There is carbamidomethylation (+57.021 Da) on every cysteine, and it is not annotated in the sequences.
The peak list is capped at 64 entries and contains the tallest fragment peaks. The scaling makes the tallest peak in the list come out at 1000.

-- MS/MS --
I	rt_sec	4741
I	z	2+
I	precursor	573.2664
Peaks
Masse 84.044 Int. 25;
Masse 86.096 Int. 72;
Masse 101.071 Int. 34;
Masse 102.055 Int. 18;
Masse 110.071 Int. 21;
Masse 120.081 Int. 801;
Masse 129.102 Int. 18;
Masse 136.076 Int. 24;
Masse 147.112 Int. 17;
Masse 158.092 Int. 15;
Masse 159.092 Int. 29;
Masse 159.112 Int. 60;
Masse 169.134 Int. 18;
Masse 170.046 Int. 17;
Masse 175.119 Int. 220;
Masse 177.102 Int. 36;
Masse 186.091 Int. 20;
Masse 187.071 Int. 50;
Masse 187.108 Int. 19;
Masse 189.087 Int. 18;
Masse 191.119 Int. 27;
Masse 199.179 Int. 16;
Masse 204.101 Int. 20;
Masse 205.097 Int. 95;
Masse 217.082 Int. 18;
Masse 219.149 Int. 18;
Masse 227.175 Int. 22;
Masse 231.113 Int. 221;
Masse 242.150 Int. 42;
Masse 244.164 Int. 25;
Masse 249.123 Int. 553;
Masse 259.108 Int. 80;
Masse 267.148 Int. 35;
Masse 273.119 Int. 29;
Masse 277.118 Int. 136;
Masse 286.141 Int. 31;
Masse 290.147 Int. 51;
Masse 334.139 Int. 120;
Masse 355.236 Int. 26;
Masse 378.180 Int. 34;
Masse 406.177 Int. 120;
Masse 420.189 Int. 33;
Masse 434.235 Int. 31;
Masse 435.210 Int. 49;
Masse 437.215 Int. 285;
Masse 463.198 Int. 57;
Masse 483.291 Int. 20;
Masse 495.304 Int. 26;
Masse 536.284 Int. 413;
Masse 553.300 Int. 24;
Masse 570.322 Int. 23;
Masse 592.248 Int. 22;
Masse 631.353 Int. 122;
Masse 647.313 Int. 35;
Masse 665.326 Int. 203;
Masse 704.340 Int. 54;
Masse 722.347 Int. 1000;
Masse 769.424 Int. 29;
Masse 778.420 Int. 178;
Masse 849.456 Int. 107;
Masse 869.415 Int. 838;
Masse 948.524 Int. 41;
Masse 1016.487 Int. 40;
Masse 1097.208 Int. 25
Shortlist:
  EFFGEVFDR - very strong
Cleavages seen: 8 of 8 | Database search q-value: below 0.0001
Fragment annotation: y6 = 722.347, y7 = 869.415, imm F = 120.081, a2 = 249.123, y4 = 536.284, y3 = 437.215, y1 = 175.119, y5 = 665.326, b2 = 277.118, b3-H2O = 406.177, internal-FGE = 334.139, internal-FG = 205.097, b2-H2O = 259.108, b4-H2O = 463.198, y6-H2O = 704.340, y2 = 290.147, internal-GE = 187.071, y7 2+ = 435.210, y8 = 1016.487, internal-FG-CO = 177.102, y5-H2O = 647.313, y3-NH3 = 420.189, internal-GEV = 286.141, y2-NH3 = 273.119, imm E-H2O = 84.044, a1 = 102.055, y1-NH3 = 158.092

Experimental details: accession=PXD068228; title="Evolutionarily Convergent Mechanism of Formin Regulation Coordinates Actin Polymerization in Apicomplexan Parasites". In terms of species, the sample is from Toxoplasma gondii ME49. The sample: strain: ME49; extract: in-gel tryptic digest. Cleaved with trypsin. Note that the instrument was Orbitrap Eclipse.